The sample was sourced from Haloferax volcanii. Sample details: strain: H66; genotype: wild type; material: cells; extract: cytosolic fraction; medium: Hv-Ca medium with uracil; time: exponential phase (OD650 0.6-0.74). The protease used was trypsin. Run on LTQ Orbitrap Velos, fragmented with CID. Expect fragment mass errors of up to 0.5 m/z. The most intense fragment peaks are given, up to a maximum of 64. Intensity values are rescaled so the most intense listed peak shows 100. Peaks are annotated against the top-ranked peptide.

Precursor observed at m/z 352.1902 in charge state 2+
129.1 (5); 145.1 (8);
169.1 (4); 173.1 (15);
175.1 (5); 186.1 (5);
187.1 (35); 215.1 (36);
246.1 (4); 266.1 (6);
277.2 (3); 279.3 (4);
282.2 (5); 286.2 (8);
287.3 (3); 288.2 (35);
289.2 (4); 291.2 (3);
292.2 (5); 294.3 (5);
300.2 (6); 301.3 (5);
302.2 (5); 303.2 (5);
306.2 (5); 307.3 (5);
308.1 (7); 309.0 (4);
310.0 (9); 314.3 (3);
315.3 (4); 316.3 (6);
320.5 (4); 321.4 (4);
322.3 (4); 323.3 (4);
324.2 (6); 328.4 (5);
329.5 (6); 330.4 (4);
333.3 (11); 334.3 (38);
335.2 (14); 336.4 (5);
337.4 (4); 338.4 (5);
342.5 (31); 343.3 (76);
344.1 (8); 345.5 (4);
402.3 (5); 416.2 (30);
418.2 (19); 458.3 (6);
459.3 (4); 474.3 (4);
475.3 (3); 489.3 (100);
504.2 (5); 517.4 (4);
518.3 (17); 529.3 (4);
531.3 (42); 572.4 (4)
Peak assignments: 175.1 [y1], 246.1 [y2], 418.2 [y4], 531.3 [y5], 173.1 [b2], 286.2 [b3], 458.3 [b5], 529.3 [b6], 145.1 [a2], 343.3 [precursor-H2O^2]
Assignment: TALGN[Deamidated]AR
Match confidence: 60%
Also possible: VSVGGER - 20%; something else - 20%
More than one peptide fits the precursor and some of the fragments.